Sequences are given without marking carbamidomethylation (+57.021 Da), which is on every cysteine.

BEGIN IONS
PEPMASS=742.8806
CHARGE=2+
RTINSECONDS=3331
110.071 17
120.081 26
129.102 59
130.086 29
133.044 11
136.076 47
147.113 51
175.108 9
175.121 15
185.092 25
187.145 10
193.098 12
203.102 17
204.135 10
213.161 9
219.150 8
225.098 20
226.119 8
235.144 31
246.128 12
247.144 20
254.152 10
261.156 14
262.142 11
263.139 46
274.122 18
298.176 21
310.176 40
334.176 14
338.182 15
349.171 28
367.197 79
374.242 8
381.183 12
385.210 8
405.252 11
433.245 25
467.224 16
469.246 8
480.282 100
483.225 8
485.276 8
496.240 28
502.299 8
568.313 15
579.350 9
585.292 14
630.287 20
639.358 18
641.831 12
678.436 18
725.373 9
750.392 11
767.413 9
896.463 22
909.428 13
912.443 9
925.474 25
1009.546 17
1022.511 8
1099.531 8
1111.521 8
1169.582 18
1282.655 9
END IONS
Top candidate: TTLCIEQHQLNK (99%)
PTMs: only the fixed ones | Elemental formula: C62H105N19O21S | Precursor error: +0.9 ppm | Share of listed intensity explained: 34% | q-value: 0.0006 | Taxon: Mus musculus | Observed mass: 1483.747 Da | Termini: one end was not made by the enzyme
Ion assignments:
110.071,imm(H)
129.102,y1-H2O
130.086,y1-NH3
133.044,imm(C(cam))
147.113,y1
175.108,a2
185.092,b2-H2O
203.102,b2
261.156,y2
298.176,b3-H2O
374.242,y3
483.225,b8-H2O^2
485.276,y4-NH3
502.299,y4
585.292,y9^2
639.358,y5
641.831,y10^2
750.392,y6-NH3
767.413,y6
896.463,y7
1009.546,y8
1111.521,b9
1169.582,y9
1282.655,y10

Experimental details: Organism of origin: Mus musculus. Experimental condition: genotype: wild type. Proteolysis: trypsin. Instrument used: Q Exactive Plus. Fragmentation used: HCD.